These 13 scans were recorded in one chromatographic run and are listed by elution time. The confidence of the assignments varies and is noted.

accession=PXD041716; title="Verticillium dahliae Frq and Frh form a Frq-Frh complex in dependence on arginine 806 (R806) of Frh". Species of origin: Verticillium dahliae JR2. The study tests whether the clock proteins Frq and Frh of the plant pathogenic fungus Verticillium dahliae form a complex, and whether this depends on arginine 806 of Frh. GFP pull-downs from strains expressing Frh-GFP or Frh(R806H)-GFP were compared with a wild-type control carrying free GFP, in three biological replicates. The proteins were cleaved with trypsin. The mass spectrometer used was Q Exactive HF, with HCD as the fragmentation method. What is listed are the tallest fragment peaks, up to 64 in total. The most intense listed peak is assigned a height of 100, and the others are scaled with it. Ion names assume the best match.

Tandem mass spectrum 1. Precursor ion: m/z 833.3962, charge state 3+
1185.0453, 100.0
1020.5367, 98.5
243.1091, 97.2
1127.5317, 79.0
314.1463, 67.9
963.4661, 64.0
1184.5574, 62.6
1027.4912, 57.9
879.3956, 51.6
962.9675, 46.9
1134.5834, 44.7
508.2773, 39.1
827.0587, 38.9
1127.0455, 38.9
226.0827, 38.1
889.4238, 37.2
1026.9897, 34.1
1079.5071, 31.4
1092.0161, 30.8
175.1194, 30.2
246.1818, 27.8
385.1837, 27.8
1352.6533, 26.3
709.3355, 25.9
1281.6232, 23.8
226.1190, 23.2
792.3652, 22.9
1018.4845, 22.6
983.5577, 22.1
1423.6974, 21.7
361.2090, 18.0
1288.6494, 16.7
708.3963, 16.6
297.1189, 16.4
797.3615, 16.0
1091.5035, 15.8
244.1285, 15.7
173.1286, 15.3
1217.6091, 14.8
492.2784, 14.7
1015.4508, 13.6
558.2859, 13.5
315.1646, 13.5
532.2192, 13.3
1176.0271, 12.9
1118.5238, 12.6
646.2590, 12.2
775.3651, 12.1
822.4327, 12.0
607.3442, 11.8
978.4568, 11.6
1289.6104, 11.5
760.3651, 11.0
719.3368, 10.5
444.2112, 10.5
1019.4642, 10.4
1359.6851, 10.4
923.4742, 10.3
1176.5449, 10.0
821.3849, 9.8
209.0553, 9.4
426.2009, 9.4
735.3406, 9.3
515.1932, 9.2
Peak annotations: 175.1194 (y1) | 226.1190 (b2-H2O) | 244.1285 (b2) | 315.1646 (b3) | 426.2009 (b4-H2O) | 444.2112 (b4) | 709.3355 (b12^2) | 719.3368 (b6) | 735.3406 (y6) | 792.3652 (y7) | 797.3615 (y14^2) | 827.0587 (precursor-NH3^3) | 879.3956 (y8) | 889.4238 (y16^2) | 962.9675 (y17^2) | 963.4661 (y17^2 iso1) | 978.4568 (y9) | 1018.4845 (y18-NH3^2) | 1026.9897 (y18^2) | 1027.4912 (y18^2 iso1) | 1079.5071 (y10) | 1091.5035 (y19^2) | 1118.5238 (y20-NH3^2) | 1127.0455 (y20^2) | 1176.0271 (y21-NH3^2) | 1176.5449 (y11-H2O) | 1184.5574 (y21^2)
Candidate peptides:
1. KDAEQFLANREDTVSGGTSWER isolated at M+2 (0.98)
Formula: C105H162N32O39
Measured neutral mass: 2497.167 Da (M+2 peak)

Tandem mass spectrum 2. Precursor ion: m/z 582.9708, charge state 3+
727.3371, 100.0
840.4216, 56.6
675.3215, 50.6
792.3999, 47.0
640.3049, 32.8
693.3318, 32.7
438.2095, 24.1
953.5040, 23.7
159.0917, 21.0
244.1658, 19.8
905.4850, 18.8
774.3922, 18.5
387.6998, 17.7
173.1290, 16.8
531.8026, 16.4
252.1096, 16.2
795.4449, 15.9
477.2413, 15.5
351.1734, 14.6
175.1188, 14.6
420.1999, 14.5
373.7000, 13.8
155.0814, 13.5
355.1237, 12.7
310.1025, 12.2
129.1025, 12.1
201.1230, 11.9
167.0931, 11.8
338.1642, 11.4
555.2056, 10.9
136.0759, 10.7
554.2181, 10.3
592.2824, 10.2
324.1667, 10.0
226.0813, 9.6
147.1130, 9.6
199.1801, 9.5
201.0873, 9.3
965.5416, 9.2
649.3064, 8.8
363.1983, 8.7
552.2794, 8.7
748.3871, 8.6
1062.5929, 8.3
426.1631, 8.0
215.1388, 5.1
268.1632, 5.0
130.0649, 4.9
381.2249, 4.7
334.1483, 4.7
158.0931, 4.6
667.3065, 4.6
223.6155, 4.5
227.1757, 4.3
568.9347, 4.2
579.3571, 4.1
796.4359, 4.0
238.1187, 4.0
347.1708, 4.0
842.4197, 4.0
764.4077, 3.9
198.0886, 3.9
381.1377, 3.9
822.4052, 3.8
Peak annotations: no assignments
Candidate peptides: no peptide assigned
Measured neutral mass: 1745.891 Da

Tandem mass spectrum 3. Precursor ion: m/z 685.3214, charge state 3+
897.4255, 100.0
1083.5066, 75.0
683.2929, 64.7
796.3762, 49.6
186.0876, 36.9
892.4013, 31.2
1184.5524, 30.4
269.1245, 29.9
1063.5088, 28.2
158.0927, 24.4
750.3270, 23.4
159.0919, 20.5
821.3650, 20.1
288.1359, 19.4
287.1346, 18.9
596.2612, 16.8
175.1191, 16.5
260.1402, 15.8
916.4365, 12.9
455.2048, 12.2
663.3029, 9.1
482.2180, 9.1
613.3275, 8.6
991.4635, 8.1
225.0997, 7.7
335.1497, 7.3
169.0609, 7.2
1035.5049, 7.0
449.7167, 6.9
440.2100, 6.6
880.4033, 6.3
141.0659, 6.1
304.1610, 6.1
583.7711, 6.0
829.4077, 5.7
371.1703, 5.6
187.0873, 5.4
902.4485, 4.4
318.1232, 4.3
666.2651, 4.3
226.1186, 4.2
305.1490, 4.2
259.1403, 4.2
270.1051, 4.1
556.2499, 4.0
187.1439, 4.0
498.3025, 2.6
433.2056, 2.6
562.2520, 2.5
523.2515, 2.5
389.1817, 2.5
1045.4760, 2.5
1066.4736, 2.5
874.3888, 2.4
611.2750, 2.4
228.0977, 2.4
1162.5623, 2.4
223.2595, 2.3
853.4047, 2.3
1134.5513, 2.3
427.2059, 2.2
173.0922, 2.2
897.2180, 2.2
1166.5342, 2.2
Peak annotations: 158.0927 (y1-NH3) | 175.1191 (y1) | 287.1346 (y2-NH3) | 304.1610 (y2) | 433.2056 (y3) | 449.7167 (b8-H2O^2) | 498.3025 (b4) | 523.2515 (b9-H2O^2) | 562.2520 (y4) | 613.3275 (b5) | 663.3029 (y5) | 750.3270 (y6) | 821.3650 (y7) | 829.4077 (b7) | 874.3888 (y8-H2O) | 892.4013 (y8) | 916.4365 (b8) | 991.4635 (y9) | 1035.5049 (a9) | 1063.5088 (b9) | 1162.5623 (b10)
Candidate peptides:
1. RDLLDSESFVAASTEEER (0.99)
Formula: C85H136N24O35
Measured neutral mass: 2052.942 Da

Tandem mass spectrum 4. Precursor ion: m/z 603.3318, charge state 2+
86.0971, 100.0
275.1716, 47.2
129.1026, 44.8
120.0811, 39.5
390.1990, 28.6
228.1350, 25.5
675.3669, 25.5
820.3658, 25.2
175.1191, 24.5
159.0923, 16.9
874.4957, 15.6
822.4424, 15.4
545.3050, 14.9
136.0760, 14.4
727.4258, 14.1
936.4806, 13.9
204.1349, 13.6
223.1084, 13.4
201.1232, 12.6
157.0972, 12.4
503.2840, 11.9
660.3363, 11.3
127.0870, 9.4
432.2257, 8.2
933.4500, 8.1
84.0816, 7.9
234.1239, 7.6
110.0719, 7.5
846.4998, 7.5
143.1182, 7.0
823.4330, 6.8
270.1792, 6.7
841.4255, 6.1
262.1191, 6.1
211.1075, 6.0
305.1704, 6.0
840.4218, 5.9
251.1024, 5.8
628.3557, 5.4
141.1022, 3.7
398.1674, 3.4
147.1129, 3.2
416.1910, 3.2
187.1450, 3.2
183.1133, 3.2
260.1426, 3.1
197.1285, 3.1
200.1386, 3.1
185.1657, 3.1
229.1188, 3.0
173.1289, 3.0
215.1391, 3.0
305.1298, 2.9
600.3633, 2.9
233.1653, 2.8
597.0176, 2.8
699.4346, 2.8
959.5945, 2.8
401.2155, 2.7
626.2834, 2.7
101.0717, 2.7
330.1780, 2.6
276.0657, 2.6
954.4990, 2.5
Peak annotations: 84.0816 (immonium K-NH3) | 86.0971 (immonium L/I) | 120.0811 (immonium F) | 129.1026 (a2) | 147.1129 (y1) | 157.0972 (b2) | 187.1450 (int TI-CO) | 197.1285 (int TI-H2O) | 200.1386 (y2-H2O) | 201.1232 (y2-NH3) | 215.1391 (int TI) | 228.1350 (int IN) | 234.1239 (int NF-CO) | 262.1191 (int NF) | 270.1792 (b3) | 390.1990 (y3) | 503.2840 (y4) | 675.3669 (y6) | 822.4424 (y7) | 936.4806 (y8)
Candidate peptides:
1. GVINFATID(cam)AK (0.35)
2. GVINFATIDAK(cam) (0.25)
3. anything else (0.40)
Localization is not certain.
Measured neutral mass: 1204.649 Da

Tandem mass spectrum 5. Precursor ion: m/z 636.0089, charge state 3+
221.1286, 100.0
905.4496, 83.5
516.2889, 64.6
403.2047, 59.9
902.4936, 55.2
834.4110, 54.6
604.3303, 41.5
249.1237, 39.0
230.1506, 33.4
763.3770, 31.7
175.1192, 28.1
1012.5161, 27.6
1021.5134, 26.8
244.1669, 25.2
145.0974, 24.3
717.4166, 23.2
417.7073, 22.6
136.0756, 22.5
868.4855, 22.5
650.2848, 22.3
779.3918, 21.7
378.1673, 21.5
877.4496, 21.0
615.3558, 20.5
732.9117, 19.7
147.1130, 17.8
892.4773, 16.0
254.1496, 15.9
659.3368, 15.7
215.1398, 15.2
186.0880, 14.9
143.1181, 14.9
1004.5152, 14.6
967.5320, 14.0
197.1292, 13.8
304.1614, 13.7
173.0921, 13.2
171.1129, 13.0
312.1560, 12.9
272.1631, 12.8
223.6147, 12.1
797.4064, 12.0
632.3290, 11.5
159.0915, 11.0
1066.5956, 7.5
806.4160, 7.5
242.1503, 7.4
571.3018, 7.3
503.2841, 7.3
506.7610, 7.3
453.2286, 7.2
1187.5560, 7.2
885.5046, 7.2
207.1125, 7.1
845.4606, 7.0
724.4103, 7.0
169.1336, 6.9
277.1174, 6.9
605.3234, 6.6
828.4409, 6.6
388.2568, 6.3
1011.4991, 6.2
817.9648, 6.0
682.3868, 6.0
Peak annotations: 136.0756 (immonium Y) | 147.1130 (y1) | 242.1503 (int AAV) | 254.1496 (int SLA-H2O) | 272.1631 (int SLA) | 388.2568 (y3) | 417.7073 (b7^2) | 453.2286 (b8^2) | 503.2841 (y4) | 604.3303 (y5) | 650.2848 (b5) | 717.4166 (y6) | 763.3770 (b6) | 806.4160 (a7) | 828.4409 (y7-NH3) | 834.4110 (b7) | 877.4496 (a8) | 902.4936 (y8) | 905.4496 (b8) | 1004.5152 (b9)
Candidate peptides:
1. (cam)-YRADSLAAVGQITDQLK (0.40)
2. YRAD(cam)SLAAVGQITDQLK (0.10)
3. anything else (0.50)
Localization is not certain.
Measured neutral mass: 1905.005 Da

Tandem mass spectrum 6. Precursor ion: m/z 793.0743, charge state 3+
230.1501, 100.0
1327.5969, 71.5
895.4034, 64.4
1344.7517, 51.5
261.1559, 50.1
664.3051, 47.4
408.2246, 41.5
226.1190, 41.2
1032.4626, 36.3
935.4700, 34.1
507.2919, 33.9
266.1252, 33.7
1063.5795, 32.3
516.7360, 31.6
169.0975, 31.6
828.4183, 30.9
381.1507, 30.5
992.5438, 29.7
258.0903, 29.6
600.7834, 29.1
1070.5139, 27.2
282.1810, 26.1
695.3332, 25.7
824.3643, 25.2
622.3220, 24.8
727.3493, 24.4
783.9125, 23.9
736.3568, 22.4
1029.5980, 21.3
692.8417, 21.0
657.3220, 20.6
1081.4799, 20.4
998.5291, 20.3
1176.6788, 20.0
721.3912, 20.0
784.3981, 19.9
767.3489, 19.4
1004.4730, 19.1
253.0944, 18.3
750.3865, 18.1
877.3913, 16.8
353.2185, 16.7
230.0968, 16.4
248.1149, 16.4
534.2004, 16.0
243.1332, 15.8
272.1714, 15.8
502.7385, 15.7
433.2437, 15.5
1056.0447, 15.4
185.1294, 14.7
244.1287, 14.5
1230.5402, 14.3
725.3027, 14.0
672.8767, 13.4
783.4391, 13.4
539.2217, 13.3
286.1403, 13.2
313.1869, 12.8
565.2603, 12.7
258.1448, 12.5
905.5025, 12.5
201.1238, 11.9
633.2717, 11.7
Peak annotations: 169.0975 (int PA) | 185.1294 (int AL) | 201.1238 (int SI) | 244.1287 (y2-NH3) | 248.1149 (b3-H2O) | 253.0944 (int HD) | 261.1559 (y2) | 266.1252 (b3) | 282.1810 (int PAL) | 286.1403 (int AVD) | 353.2185 (int PALA) | 381.1507 (b4) | 408.2246 (y3) | 507.2919 (y4) | 516.7360 (b10^2) | 539.2217 (b6) | 565.2603 (b11^2) | 600.7834 (b12^2) | 622.3220 (y5) | 657.3220 (b13^2) | 672.8767 (y13^2) | 692.8417 (b14^2) | 721.3912 (y6) | 725.3027 (b7) | 727.3493 (b15-H2O^2) | 736.3568 (b15^2) | 824.3643 (b8) | 828.4183 (b17^2) | 877.3913 (b9-H2O) | 895.4034 (b9) | 905.5025 (y8) | 935.4700 (b19^2) | 992.5438 (y9) | 998.5291 (y19^2) | 1004.4730 (a10) | 1032.4626 (b10) | 1056.0447 (y20^2) | 1063.5795 (y10) | 1176.6788 (y11) | 1344.7517 (y13)
Candidate peptides:
1. AGHDGTWVAHPALASIAVDVFNK isolated at M+1 (0.99)
Formula: C108H162N30O31
Measured neutral mass: 2376.201 Da (M+1 peak)

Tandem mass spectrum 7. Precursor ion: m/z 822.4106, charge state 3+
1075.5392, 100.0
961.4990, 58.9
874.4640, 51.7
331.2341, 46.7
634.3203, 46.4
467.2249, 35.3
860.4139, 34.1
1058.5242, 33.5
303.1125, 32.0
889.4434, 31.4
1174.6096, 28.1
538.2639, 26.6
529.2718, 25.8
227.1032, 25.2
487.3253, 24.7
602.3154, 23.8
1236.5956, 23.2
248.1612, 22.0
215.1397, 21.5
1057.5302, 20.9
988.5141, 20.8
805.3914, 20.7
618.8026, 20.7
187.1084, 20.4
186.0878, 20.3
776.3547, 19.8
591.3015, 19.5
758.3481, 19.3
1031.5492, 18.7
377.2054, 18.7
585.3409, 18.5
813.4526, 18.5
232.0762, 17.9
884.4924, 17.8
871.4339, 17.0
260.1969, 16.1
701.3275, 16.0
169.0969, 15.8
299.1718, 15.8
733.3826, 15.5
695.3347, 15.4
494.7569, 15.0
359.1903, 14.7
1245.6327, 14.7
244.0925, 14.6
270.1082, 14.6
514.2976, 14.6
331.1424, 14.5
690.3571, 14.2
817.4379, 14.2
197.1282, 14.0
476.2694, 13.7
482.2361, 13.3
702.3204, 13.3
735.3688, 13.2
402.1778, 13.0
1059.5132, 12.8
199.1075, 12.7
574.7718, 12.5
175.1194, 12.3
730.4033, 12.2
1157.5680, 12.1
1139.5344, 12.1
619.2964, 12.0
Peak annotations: 186.0878 (int GQ) | 215.1397 (a2) | 232.0762 (int C(cam)A) | 244.0925 (int NE) | 260.1969 (y2) | 299.1718 (int LGQ) | 303.1125 (int C(cam)AA) | 331.1424 (int VC(cam)A) | 331.2341 (y3) | 402.1778 (int VC(cam)AA) | 467.2249 (b5-H2O) | 487.3253 (y5) | 529.2718 (y11-H2O^2) | 538.2639 (y11^2) | 701.3275 (b7-H2O) | 702.3204 (b7-NH3) | 730.4033 (y7) | 758.3481 (b8-H2O) | 776.3547 (b8) | 817.4379 (y8) | 871.4339 (b9-H2O) | 874.4640 (y9) | 889.4434 (b9) | 961.4990 (y10) | 988.5141 (b10) | 1057.5302 (y11-H2O) | 1058.5242 (y11-NH3) | 1075.5392 (y11) | 1157.5680 (y12-NH3) | 1174.6096 (y12) | 1245.6327 (y13)
Candidate peptides:
1. ELGQGAYGIVC(cam)AAVNSGSNEGVAIK isolated at M+1 (0.99)
Formula: C104H170N30O37S
Measured neutral mass: 2464.210 Da (M+1 peak)

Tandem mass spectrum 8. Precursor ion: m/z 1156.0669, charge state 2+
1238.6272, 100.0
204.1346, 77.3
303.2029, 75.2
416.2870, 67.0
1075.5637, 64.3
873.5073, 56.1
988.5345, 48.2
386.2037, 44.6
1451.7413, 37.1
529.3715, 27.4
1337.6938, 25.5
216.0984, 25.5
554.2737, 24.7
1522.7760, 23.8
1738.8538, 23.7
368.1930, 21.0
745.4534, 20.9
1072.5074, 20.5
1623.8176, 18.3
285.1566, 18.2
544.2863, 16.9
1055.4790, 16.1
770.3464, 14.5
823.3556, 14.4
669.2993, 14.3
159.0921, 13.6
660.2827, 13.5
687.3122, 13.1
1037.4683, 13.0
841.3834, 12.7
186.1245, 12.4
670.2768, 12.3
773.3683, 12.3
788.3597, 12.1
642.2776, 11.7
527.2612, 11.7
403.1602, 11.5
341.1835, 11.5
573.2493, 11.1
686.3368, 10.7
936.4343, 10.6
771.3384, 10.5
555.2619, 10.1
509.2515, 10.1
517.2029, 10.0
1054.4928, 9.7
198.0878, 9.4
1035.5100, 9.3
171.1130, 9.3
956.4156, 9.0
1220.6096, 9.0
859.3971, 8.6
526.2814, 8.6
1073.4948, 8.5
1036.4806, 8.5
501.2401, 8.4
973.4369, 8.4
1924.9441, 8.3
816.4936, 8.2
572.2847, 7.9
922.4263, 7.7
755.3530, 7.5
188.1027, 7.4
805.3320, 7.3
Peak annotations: 159.0921 (immonium W) | 171.1130 (b2) | 186.1245 (y2-H2O) | 188.1027 (int NT-CO) | 198.0878 (int NT-H2O) | 204.1346 (y2) | 216.0984 (int NT) | 285.1566 (b3) | 303.2029 (y3) | 368.1930 (b4-H2O) | 386.2037 (b4) | 403.1602 (int TWD) | 416.2870 (y4) | 517.2029 (int NTWD) | 529.3715 (y5) | 544.2863 (a5) | 554.2737 (b5-H2O) | 555.2619 (b5-NH3) | 572.2847 (b5) | 669.2993 (b6-H2O) | 687.3122 (b6) | 745.4534 (y7) | 770.3464 (b7-H2O) | 771.3384 (b7-NH3) | 788.3597 (b7) | 841.3834 (b8-H2O) | 859.3971 (b8) | 873.5073 (y9) | 956.4156 (b9-NH3) | 973.4369 (b9) | 988.5345 (y10) | 1054.4928 (b10-H2O) | 1055.4790 (b10-NH3) | 1072.5074 (b10) | 1075.5637 (y11) | 1220.6096 (y12-H2O) | 1238.6272 (y12) | 1337.6938 (y13) | 1451.7413 (y14) | 1522.7760 (y15) | 1623.8176 (y16) | 1738.8538 (y17) | 1924.9441 (y18)
Candidate peptides:
1. GLNTWDTANVYSN(deam)GASEIIVGK isolated at M+1 (0.90)
Formula: C101H156N26O36
Measured neutral mass: 2310.119 Da (M+1 peak)

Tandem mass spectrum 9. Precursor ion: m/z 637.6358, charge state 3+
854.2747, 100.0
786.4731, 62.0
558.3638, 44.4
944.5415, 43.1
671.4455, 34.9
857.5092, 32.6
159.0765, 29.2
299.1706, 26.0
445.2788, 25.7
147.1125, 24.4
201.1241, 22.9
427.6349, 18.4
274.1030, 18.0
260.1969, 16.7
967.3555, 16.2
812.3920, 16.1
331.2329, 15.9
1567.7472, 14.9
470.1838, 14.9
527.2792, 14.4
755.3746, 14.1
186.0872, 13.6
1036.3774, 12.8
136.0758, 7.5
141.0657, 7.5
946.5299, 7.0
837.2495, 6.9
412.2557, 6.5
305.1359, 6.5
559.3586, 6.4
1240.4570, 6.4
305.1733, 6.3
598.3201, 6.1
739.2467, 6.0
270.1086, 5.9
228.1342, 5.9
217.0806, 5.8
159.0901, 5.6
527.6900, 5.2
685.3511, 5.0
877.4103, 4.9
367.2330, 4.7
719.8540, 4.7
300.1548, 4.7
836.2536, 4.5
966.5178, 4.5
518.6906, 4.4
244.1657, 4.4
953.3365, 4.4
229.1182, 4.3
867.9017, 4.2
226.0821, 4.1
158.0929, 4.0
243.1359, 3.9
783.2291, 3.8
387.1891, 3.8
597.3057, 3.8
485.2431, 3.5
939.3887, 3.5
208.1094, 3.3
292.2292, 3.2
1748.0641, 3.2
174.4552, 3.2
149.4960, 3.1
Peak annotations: 141.0657 (b2-H2O) | 147.1125 (y1) | 158.0929 (int NA-CO) | 159.0765 (b2) | 186.0872 (int NA) | 201.1241 (int IS) | 217.0806 (int SE) | 228.1342 (int LN) | 229.1182 (int DI) | 260.1969 (y2) | 270.1086 (b3-H2O) | 274.1030 (int SAD) | 299.1706 (int LNA) | 300.1548 (int ADL) | 331.2329 (y3) | 387.1891 (int DISA) | 412.2557 (int LLNA) | 445.2788 (y4) | 558.3638 (y5) | 671.4455 (y6) | 719.8540 (y13^2) | 739.2467 (b7) | 755.3746 (y14^2) | 786.4731 (y7) | 812.3920 (y15^2) | 837.2495 (b8-NH3) | 854.2747 (b8) | 857.5092 (y8) | 867.9017 (y16-H2O^2) | 944.5415 (y9) | 967.3555 (b9) | 1036.3774 (b10-H2O) | 1240.4570 (b12)
Candidate peptides:
1. ASENAEDDISADLLNAIK plus a sodium ion in place of a proton (+21.982 Da), site not determined (0.90)
Measured neutral mass: 1909.886 Da

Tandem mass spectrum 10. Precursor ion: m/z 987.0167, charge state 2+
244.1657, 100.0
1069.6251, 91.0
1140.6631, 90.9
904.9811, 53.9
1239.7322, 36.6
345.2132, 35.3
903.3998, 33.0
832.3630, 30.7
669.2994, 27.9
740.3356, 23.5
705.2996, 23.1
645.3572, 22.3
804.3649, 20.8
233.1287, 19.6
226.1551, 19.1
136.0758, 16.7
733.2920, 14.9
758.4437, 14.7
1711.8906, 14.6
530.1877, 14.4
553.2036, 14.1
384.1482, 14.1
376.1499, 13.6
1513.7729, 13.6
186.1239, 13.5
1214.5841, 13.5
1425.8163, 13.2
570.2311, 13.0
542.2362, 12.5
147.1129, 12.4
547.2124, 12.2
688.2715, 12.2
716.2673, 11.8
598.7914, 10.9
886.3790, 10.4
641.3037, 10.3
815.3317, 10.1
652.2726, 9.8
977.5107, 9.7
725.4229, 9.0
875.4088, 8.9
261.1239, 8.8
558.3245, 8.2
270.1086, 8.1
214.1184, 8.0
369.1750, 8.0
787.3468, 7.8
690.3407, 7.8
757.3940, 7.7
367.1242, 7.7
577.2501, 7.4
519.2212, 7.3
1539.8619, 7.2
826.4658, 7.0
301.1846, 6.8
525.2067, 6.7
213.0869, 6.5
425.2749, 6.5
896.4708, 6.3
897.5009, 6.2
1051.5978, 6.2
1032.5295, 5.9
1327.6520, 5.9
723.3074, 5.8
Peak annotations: 136.0758 (immonium Y) | 147.1129 (y1) | 186.1239 (int NV-CO) | 213.0869 (int PN(deam)) | 214.1184 (int NV) | 226.1551 (y2-H2O) | 233.1287 (a2) | 244.1657 (y2) | 261.1239 (b2) | 270.1086 (int PN(deam)G) | 345.2132 (y3) | 376.1499 (b3) | 425.2749 (int PTII) | 519.2212 (a5) | 530.1877 (b5-NH3) | 547.2124 (b5) | 558.3245 (y5) | 570.2311 (int PN(deam)GNW) | 645.3572 (y6) | 669.2994 (int PN(deam)GNWV) | 705.2996 (a6) | 716.2673 (b6-NH3) | 733.2920 (b6) | 758.4437 (y7) | 804.3649 (a7) | 815.3317 (b7-NH3) | 832.3630 (b7) | 875.4088 (a8) | 886.3790 (b8-NH3) | 896.4708 (y17-NH3^2) | 903.3998 (b8) | 904.9811 (y17^2) | 977.5107 (precursor-H2O^2) | 1069.6251 (y10) | 1140.6631 (y11) | 1214.5841 (b11) | 1239.7322 (y12) | 1425.8163 (y13) | 1539.8619 (y14) | 1711.8906 (y16)
Candidate peptides:
1. YPN(deam)GNWVAPTIISNVTPK isolated at M+1 (0.90)
Formula: C91H138N22O27
Measured neutral mass: 1972.019 Da (M+1 peak)

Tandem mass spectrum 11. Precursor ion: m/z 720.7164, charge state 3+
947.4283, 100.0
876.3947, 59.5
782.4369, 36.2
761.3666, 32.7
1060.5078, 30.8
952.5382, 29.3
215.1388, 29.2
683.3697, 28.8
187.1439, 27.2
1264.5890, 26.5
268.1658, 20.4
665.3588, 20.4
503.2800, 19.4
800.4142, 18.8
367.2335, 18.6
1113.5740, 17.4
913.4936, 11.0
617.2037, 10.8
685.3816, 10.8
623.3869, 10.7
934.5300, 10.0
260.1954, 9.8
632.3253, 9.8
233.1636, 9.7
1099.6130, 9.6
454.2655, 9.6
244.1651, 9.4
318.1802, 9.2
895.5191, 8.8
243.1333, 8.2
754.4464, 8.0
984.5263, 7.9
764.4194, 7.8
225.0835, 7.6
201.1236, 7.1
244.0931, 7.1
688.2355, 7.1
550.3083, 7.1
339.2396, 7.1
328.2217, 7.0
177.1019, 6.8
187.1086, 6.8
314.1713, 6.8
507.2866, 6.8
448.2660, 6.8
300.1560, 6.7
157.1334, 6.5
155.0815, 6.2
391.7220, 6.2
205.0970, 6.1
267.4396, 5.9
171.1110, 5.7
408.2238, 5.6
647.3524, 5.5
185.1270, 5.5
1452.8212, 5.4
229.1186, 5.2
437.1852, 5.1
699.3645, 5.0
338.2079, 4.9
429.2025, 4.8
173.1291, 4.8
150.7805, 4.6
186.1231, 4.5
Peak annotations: 155.0815 (b2) | 157.1334 (int LA-CO) | 171.1110 (int GL) | 177.1019 (int GF-CO) | 185.1270 (int LA) | 187.1086 (int VS) | 205.0970 (int GF) | 215.1388 (int EL-CO) | 243.1333 (int EL) | 244.0931 (int EN) | 260.1954 (y2) | 268.1658 (b3) | 300.1560 (int LAD) | 318.1802 (int LGF) | 339.2396 (a4) | 367.2335 (b4) | 454.2655 (b5) | 503.2800 (y4) | 507.2866 (b6-H2O) | 632.3253 (y5) | 665.3588 (b8-H2O) | 683.3697 (b8) | 754.4464 (a9) | 761.3666 (y6) | 764.4194 (b9-H2O) | 782.4369 (b9) | 876.3947 (y7) | 895.5191 (b10) | 934.5300 (b11-H2O) | 947.4283 (y8) | 952.5382 (b11) | 1060.5078 (y9) | 1099.6130 (b12) | 1264.5890 (y11)
Candidate peptides:
1. PGLVSATGVLGFLADEENELK isolated at M+1 (0.99)
Formula: C96H155N23O33
Measured neutral mass: 2159.127 Da (M+1 peak)

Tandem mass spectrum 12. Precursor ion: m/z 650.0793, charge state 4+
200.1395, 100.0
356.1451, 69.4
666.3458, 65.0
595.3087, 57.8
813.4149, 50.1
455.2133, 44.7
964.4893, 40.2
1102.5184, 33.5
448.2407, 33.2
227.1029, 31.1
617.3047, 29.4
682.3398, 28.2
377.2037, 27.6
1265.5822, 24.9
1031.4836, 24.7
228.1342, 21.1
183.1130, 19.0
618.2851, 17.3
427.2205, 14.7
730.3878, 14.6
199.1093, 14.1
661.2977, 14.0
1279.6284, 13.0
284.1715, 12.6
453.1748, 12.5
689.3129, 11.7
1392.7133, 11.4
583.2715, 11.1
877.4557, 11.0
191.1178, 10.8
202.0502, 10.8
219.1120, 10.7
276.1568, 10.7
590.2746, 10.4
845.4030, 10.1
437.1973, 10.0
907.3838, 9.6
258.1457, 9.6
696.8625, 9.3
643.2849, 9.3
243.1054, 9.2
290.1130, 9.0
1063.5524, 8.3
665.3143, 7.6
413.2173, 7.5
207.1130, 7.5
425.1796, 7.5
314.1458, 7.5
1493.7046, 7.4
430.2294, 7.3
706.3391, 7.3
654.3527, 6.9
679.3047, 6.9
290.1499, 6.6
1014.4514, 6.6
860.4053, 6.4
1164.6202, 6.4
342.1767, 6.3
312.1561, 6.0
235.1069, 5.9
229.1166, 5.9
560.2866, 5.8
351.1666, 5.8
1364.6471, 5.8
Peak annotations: 207.1130 (y3^2) | 284.1715 (y2) | 290.1499 (int AFA) | 413.2173 (y3) | 427.2205 (y11^3) | 430.2294 (y7-H2O^2) | 560.2866 (y4) | 617.3047 (y5) | 661.2977 (b8-H2O) | 679.3047 (b8) | 696.8625 (y12^2) | 730.3878 (y6) | 845.4030 (b10-H2O) | 877.4557 (y7) | 964.4893 (y8) | 1063.5524 (y9) | 1164.6202 (y10) | 1279.6284 (y11) | 1392.7133 (y12)
Candidate peptides:
1. GSGSTAFAIAN(deam)QVLDTVSFIGFEHK (0.40)
2. GSGSTAFAIANQVLDTVSFIGFEHK isolated at M+1 (0.35)
3. GSGSTAFAIANQ(deam)VLDTVSFIGFEHK (0.10)
Deamidation and a 13C precursor both add about 1 Da.
Measured neutral mass: 2596.288 Da

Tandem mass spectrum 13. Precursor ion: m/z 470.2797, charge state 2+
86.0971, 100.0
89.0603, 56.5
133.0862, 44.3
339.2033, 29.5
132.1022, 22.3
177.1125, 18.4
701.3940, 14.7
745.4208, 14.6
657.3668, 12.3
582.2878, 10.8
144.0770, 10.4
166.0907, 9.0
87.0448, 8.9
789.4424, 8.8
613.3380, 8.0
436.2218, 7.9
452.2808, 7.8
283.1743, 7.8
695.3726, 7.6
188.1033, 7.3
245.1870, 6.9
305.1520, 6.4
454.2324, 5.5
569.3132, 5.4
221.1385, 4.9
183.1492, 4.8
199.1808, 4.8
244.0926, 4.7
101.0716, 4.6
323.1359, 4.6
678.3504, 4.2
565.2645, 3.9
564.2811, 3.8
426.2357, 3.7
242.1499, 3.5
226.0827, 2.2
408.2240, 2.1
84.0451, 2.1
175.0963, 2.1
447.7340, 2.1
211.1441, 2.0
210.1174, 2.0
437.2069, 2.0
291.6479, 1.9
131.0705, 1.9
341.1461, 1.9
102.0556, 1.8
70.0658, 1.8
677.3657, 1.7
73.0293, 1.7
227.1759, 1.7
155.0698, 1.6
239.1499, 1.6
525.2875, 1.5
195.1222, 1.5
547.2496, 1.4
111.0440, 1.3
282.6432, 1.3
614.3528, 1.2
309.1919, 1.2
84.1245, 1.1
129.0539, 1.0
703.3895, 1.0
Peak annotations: 70.0658 (immonium P) | 84.0451 (immonium E-H2O) | 86.0971 (immonium L/I) | 101.0716 (immonium Q) | 102.0556 (a1) | 132.1022 (y1) | 226.0827 (b2-H2O) | 227.1759 (y2-H2O) | 244.0926 (b2) | 245.1870 (y2) | 323.1359 (b3-H2O) | 339.2033 (int PLQ) | 341.1461 (b3) | 426.2357 (a4) | 436.2218 (b4-H2O) | 437.2069 (b4-NH3) | 454.2324 (b4) | 564.2811 (b5-H2O) | 565.2645 (b5-NH3) | 582.2878 (b5) | 677.3657 (b6-H2O) | 678.3504 (b6-NH3) | 695.3726 (b6)
Candidate peptides:
1. ENPLQLLL (0.99)
Formula: C43H74N10O13
Measured neutral mass: 938.545 Da